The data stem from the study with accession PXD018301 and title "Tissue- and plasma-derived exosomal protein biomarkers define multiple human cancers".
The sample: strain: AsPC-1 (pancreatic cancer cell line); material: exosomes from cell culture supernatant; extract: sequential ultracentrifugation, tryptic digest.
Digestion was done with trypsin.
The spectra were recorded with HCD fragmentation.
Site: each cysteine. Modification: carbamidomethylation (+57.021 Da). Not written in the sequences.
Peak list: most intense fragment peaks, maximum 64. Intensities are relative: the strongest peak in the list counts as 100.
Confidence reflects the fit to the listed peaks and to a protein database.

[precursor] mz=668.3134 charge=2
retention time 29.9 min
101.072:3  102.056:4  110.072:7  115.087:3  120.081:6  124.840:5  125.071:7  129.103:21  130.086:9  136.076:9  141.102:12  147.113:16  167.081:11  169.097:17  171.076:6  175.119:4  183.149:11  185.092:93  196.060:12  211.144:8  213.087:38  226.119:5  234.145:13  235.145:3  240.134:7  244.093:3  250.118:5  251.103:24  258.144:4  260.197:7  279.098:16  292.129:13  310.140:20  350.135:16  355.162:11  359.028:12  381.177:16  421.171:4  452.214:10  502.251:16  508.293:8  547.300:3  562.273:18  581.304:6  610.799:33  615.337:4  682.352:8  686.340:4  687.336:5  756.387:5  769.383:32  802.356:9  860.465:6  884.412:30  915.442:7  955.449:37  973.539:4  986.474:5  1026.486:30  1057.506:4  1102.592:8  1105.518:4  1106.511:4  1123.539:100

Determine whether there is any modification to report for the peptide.
The answer is no.

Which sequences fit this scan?
DPPAADSTTSRAF
Assignment confidence: secure, 99%

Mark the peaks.
y11 (1123.539) | a2 (185.092) | b2 (213.087) | y9 (955.449) | y12 2+ (610.799) | y7 (769.383) | y8 (884.412) | y10 (1026.486) | b3 (310.140) | y11 2+ (562.273) | internal PA (169.097) | b4 (381.177) | b3-H2O (292.129) | internal PA-CO (141.102) | internal PAAD (355.162) | b5 (452.214) | y6 (682.352) | internal PAA (240.134) | imm(F) (120.081) | y5 (581.304) | y11-NH3 (1106.511) | y11-H2O (1105.518)

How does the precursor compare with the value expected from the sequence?
The calculated value is m/z 668.3124, and the resulting error is +1.5 ppm.